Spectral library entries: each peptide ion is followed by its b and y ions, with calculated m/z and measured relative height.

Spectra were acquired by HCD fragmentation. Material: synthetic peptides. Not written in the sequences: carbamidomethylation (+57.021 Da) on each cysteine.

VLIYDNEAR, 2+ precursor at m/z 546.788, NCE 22
175.119 1 y1+
213.160 100 b2+
246.156 3 y2+
326.244 25 b3+
375.199 1 y3+
384.170 1 y6++
440.712 47 y7++
489.242 5 y4+
489.307 2 b4+
497.254 9 y8++
604.269 19 y5+
718.377 1 b6+
767.332 59 y6+
847.420 1 b7+
880.416 60 y7+
918.457 1 b8+
993.500 4 y8+

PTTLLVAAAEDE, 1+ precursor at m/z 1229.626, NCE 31
199.108 10 b2+
263.087 4 y2+
300.155 31 b3+
392.130 3 y3+
413.239 89 b4+
463.167 2 y4+
526.324 100 b5+
534.204 2 y5+
605.241 2 y6+
625.392 51 b6+
696.429 37 b7+
704.310 5 y7+
767.466 26 b8+
838.503 10 b9+
967.546 2 b10+
1082.573 4 b11+

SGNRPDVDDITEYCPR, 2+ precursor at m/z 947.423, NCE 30
175.119 6 y1+
259.104 3 b3+
272.172 23 y2+
415.205 35 b4+
432.202 9 y3+
595.266 38 y4+
627.284 60 b6+
740.325 6 y12++
818.375 6 y13++
825.356 11 y6+
841.380 55 b8+
938.440 100 y7+
956.407 61 b9+
1053.467 55 y8+
1069.491 5 b10+
1168.494 23 y9+
1170.539 4 b11+
1267.562 51 y10+
1299.581 27 b12+
1462.645 15 b13+
1479.642 54 y12+
1622.675 14 b14+

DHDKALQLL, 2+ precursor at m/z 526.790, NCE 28
132.102 18 y1+
245.186 62 y2+
253.093 56 b2+
340.672 7 b6++
368.120 11 b3+
373.245 6 y3+
404.701 45 b7++
461.243 100 b8++
469.277 25 y8++
496.215 7 b4+
567.252 18 b5+
680.336 36 b6+
685.461 8 y6+
800.488 39 y7+
808.395 77 b7+
921.479 18 b8+

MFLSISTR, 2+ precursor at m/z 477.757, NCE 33
175.119 11 y1+
276.167 4 y2+
279.116 33 b2+
363.199 9 y3+
392.200 4 b3+
476.283 18 y4+
563.315 76 y5+
676.399 100 y6+
823.467 32 y7+

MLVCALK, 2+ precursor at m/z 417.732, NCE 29
147.113 45 y1+
245.132 28 b2+
246.136 2 y4++
260.197 35 y2+
295.670 1 y5++
331.234 21 y3+
344.200 1 b3+
352.212 1 y6++
491.265 36 y4+
590.333 100 y5+
703.417 48 y6+

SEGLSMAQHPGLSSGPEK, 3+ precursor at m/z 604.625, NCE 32
147.113 7 y1+
217.082 51 b2+
274.103 50 b3+
276.155 1 y2+
359.193 10 y7++
373.208 6 y3+
387.187 4 b4+
430.230 7 y4+
436.230 7 y9++
504.759 11 y10++
517.262 6 y5+
568.788 3 y11++
604.307 41 y12++
669.827 19 y13++
713.343 67 y14++
717.378 3 y7+
769.885 8 y15++
774.399 11 y8+
798.396 68 y16++
862.917 2 y17++
871.452 100 y9+
1008.511 19 y10+
1136.569 4 y11+
1207.607 6 y12+
1338.647 1 y13+
1425.679 1 y14+

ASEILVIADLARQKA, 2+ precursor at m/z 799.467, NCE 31
159.076 5 b2+
218.150 7 y2+
288.119 47 b3+
346.208 3 y3+
401.203 56 b4+
436.751 1 y8++
493.293 3 y9++
502.310 11 y4+
514.287 50 b5+
542.827 6 y10++
573.347 13 y5+
599.369 15 y11++
613.356 36 b6+
655.911 11 y12++
686.431 26 y6+
720.433 5 y13++
726.440 8 b7+
754.943 3 b14++
763.949 11 y14++
797.477 4 b8+
801.458 33 y7+
872.495 70 y8+
912.504 3 b9+
985.579 100 y9+
1084.647 62 y10+
1197.731 38 y11+
1252.726 5 b12+
1310.815 4 y12+
1380.785 3 b13+